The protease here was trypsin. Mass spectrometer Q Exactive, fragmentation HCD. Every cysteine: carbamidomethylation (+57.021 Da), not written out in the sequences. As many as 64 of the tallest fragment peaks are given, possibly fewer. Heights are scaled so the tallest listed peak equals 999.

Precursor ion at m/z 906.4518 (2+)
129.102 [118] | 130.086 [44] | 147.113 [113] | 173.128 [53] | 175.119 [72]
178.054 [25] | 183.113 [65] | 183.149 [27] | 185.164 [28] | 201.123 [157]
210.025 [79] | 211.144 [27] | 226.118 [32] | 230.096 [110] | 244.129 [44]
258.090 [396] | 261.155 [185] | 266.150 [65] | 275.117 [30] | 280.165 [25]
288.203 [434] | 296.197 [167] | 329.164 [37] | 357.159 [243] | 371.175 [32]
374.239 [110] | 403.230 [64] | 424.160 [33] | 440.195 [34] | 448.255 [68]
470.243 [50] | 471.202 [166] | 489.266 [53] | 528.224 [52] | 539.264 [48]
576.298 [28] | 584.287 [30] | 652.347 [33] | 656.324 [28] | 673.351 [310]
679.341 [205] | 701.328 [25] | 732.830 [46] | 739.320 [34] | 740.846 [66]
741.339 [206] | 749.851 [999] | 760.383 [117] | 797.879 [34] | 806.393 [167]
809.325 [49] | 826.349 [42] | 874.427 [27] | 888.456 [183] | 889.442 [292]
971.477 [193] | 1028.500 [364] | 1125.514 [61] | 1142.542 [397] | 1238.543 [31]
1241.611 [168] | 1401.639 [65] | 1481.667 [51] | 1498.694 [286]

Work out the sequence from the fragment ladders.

The precursor, m/z 906.4518 with charge state 2+, has neutral mass 1810.889 Da.

y ions, from the C-terminus, starting at water plus a proton (19.018):
y1 147.113: +128.095 = K
y2 261.155: +114.042 = N
y3 374.239: +113.084 = L/I
y4 489.266: +115.027 = D
y5 576.298: +87.032 = S
y6 673.351: +97.053 = P
y7 760.383: +87.032 = S
y8 874.427: +114.044 = N
y9 971.477: +97.050 = P
y10 1028.500: +57.023 = G
y11 1142.542: +114.042 = N
y12 1241.611: +99.069 = V
y13 1401.639: +160.028 = C(+57.02)
y14 1498.694: +97.055 = P
The whole peptide (MH+) lies 313.20 above the last y ion, matching a gap of unknown composition

These singly charged ions give only part of the sequence: [313.20]PCVNGPNSPSDLNK. Each L may be isoleucine.

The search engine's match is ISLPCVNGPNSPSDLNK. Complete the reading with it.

ISL accounts for the 313.20 gap (calc. 313.200).
Its calculated mass is 1810.888 Da, and the precursor gives 1810.889.

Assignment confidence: firm, 99%
Peak identities: y1 +K (147.113) | y2 +N (261.155) | y3 +L (374.239) | y4 +D (489.266) | y5 +S (576.298) | y6 +P (673.351) | y7 +S (760.383) | y8 +N (874.427) | y9 +P (971.477) | y10 +G (1028.500) | y11 +N (1142.542) | y12 +V (1241.611) | y13 +C (1401.639) | y13++ (701.328) | y14 +P (1498.694) | y14++ (749.851) | y15++ +L (806.393) | b2 +IS (201.123) | y1-H2O (129.102) | y1-NH3 (130.086) | y2-NH3 (244.129) | y6-NH3 (656.324) | y11-NH3 (1125.514) | y14-NH3 (1481.667) | y14-H2O++ (740.846) | y14-NH3++ (741.339) | y15-NH3++ (797.879) | b2-H2O (183.113) | b3-H2O (296.197) | b6-H2O (652.347) | a2 (173.128) | int. LP-CO (183.149) | int. LP (211.144) | int. PC-CO (230.096) | int. PC (258.090) | int. PCV (357.159) | int. LPC (371.175) | int. LPCV (470.243) | int. PCVN (471.202) | int. PCVNG (528.224)